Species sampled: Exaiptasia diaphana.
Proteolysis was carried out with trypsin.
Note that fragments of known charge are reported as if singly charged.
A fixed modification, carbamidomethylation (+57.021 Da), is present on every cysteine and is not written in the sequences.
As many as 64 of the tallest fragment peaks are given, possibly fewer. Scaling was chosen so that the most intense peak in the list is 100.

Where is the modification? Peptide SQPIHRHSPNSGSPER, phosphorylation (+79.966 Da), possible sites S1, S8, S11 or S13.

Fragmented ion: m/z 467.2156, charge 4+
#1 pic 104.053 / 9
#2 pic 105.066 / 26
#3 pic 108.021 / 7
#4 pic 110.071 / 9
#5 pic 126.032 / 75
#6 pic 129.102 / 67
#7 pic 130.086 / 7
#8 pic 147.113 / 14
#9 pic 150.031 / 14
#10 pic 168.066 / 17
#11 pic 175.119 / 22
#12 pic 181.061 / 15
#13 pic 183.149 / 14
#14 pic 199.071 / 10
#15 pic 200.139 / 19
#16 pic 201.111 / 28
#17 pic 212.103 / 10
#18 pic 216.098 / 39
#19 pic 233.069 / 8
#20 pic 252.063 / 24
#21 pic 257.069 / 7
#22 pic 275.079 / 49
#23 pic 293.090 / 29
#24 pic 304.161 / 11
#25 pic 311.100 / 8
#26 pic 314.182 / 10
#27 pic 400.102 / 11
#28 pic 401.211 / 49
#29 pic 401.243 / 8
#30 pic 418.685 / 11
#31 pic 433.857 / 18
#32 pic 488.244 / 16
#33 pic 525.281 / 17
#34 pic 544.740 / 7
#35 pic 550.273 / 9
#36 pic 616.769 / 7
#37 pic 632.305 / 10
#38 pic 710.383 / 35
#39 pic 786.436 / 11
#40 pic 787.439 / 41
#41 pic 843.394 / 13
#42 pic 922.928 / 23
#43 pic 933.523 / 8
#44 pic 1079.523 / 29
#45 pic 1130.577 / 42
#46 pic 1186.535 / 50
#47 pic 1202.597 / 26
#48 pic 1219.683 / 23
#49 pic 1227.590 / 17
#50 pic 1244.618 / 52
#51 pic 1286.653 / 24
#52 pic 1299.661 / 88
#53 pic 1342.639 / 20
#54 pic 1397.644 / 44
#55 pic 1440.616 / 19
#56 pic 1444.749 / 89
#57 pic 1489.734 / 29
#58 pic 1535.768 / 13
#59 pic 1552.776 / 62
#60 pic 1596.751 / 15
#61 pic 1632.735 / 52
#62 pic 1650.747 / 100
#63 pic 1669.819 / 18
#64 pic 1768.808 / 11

A fit to y6 at 632.305 and y8 at 843.394 is obtained with S8 and not with S11. Evidence: y4 at 488.244, y6 at 632.305 and y8 at 843.394. Fits S8. Does not fit S13. S8, not S1, is consistent with b2 at 216.098, y12 at 1440.616 and y14 at 1650.747. SQPIHRHS[Phospho]PNSGSPER, modified at S8.

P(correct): 0.98
Fragment assignments: 110.071: immonium H, 175.119: y1, 199.071: b2-NH3, 201.111: y3²⁺, 216.098: b2, 304.161: y2, 401.211: y3, 488.244: y4, 632.305: y6, 843.394: y8, 1342.639: y12-H3PO4, 1440.616: y12, 1552.776: y14-H3PO4, 1632.735: y14-H2O, 1650.747: y14